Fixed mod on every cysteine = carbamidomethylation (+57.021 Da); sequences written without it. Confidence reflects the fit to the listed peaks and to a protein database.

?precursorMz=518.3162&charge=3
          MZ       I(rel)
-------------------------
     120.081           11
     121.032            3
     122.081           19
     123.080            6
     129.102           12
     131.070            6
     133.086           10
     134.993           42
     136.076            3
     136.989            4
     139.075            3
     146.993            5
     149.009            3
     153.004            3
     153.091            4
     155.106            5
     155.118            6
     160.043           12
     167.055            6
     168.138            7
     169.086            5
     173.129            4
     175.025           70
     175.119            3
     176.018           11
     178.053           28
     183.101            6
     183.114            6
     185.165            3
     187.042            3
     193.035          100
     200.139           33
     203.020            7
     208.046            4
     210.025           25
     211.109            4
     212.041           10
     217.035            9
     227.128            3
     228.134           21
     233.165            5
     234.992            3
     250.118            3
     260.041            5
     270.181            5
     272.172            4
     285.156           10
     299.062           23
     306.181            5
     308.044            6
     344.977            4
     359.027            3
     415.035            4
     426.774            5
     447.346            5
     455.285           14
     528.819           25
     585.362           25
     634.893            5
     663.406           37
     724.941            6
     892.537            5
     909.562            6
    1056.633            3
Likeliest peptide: NLGVIFGPTLIRPR
Conf.: near certain
Formula: C72H121N21O17
Mass error: +1.2 ppm
Share of listed intensity explained: 29%
Taxon: Mus musculus
Precursor neutral mass: 1551.927 Da
Ion assignments: 120.081 is immonium F | 175.119 is y1 | 200.139 is a2 | 211.109 is b2-NH3 | 228.134 is b2 | 270.181 is internal LGV | 272.172 is y2 | 285.156 is b3 | 426.774 is y7++ | 455.285 is y8++ | 528.819 is y9++ | 585.362 is y10++ | 634.893 is y11++ | 663.406 is y12++ | 892.537 is y8-NH3 | 909.562 is y8 | 1056.633 is y9

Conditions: Organism(s): Mus musculus. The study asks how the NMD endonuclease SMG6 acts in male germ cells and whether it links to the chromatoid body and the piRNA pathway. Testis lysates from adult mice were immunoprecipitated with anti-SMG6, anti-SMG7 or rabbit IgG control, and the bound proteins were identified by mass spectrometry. The sample: material: testis lysate; treatment: immunoprecipitation with anti-SMG7. Digestion enzyme: trypsin. The instrument in this experiment was LTQ Orbitrap Elite; ions were fragmented by HCD.